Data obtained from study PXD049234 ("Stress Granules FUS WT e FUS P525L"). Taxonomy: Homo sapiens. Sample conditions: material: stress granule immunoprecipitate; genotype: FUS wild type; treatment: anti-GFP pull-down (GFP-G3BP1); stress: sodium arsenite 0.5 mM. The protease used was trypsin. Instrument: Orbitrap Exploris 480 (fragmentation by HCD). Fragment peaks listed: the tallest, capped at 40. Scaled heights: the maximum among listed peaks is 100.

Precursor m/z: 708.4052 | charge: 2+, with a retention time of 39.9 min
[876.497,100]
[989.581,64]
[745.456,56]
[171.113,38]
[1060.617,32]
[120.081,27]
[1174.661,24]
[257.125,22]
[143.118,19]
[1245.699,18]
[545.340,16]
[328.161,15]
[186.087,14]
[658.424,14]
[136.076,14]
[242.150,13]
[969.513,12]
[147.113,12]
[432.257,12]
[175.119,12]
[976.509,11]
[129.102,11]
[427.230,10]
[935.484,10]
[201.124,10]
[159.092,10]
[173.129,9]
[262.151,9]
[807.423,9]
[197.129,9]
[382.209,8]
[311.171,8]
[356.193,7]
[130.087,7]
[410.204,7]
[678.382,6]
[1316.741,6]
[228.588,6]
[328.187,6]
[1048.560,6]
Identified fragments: y1+ +R 175.119; y2+ +S 262.151; y4+ +AV 432.257; y5+ +L 545.340; y6+ +L 658.424; y7+ +S 745.456; y8+ +M 876.497; y9+ +L 989.581; y10+ +A 1060.617; y11+ +N 1174.661; y12+ +A 1245.699; y13+ +A 1316.741; b2+ +VA 171.113; b3+ +A 242.150; b4+ +N 356.193; b5+ +A 427.230; b5-NH3+ 410.204; a2+ 143.118; int. SL-CO 173.129; int. AN 186.087; int. SL 201.124; int. AAN 257.125; int. AANA 328.161
Putative IDs:
  VAANALMSLLAVSR (99%)
Formula: C61H110N18O18S | Cleavages seen: 12 of 13 | Organism: Homo sapiens | Precursor neutral mass: 1414.796 Da